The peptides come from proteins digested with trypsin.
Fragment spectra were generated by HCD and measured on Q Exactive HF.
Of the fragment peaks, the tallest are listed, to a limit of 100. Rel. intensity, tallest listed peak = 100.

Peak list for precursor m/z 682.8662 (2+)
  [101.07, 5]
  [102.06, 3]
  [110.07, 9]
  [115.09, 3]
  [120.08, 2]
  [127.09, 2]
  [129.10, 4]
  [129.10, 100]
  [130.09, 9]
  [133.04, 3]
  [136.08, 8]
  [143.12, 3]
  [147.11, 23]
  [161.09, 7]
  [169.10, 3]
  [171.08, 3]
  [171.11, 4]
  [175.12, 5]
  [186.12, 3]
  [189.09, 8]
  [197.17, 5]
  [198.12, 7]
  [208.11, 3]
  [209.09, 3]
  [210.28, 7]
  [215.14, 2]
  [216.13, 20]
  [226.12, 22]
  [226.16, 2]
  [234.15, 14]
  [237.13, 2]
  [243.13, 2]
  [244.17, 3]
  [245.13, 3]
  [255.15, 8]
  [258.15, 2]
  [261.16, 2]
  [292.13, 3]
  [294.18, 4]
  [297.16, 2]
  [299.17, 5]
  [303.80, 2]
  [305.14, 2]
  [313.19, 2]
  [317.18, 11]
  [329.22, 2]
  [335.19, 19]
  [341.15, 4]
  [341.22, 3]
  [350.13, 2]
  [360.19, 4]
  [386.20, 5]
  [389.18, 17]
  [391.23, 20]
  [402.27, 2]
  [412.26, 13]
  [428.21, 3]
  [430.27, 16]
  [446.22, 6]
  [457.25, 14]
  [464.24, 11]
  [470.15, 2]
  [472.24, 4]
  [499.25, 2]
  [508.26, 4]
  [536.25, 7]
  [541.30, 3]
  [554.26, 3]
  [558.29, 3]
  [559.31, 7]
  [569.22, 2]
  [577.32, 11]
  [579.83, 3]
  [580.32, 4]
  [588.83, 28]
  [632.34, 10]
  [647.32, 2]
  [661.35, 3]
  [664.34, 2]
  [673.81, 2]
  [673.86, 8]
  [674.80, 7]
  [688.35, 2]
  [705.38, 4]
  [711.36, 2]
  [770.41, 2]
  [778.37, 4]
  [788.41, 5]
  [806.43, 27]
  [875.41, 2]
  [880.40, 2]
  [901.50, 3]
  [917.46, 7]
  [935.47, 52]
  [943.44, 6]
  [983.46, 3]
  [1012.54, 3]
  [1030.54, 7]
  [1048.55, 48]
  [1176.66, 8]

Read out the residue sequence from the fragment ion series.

The uncharged mass of the precursor at m/z 682.8662 (2+) is 1363.718 Da.

With water plus a proton (19.018) as the starting point, the y ladder from the C-terminus reads:
y1 147.11: +128.09 = K
y2 234.15: +87.04 = S
y3 335.19: +101.04 = T
y4 464.24: +129.05 = E
y5 577.32: +113.08 = L/I
y6 705.38: +128.06 = Q
y7 806.43: +101.05 = T
y8 935.47: +129.04 = E
y9 1048.55: +113.08 = L/I
y10 1176.66: +128.11 = K
Intact peptide (MH+) less the final y ion: 188.07 = possibly G + M, or S + T

b-ion series, N-terminus onward, starting at 1.007 (a proton):
b2 189.09: +188.08 = possibly S + T
b3 317.18: +128.09 = K
b4 430.27: +113.09 = L/I
b5 559.31: +129.04 = E
b7 788.41: +229.10 = possibly Q + T
b8 901.50: +113.09 = L/I
b9 1030.54: +129.04 = E
MH+ less water exceeds the last b ion by 316.17, corresponding to unidentified residues

Putting the steps together: <gap 188.08>KLETQLETSK. This is not a full sequence. Any L could be I.

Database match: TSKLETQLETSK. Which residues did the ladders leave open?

- TS: calculated 188.080, observed 188.08
Total: 1363.719 Da calculated, 1363.718 Da from the precursor.

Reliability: firm
Matched peaks: immonium Q (101.07), immonium E (102.06), y1-H2O (129.10), y1-NH3 (130.09), y1 (147.11), a2 (161.09), b2-H2O (171.08), b2 (189.09), int(LE-CO) (215.14), y2-H2O (216.13), y2 (234.15), int(LE) (243.13), b3-H2O (299.17), b3 (317.18), int(SKL) (329.22), y3 (335.19), a4 (402.27), b4-H2O (412.26), b4 (430.27), y4-H2O (446.22), y4 (464.24), int(LETQ) (472.24), b5-H2O (541.30), b5 (559.31), y5 (577.32), y10-H2O++ (579.83), y10-NH3++ (580.32), y10++ (588.83), y11++ (632.34), precursor-H2O++ (673.86), y6-NH3 (688.35), y6 (705.38), b7-H2O (770.41), b7 (788.41), y7 (806.43), b8 (901.50), y8-H2O (917.46), y8 (935.47), b9-H2O (1012.54), b9 (1030.54), y9 (1048.55), y10 (1176.66)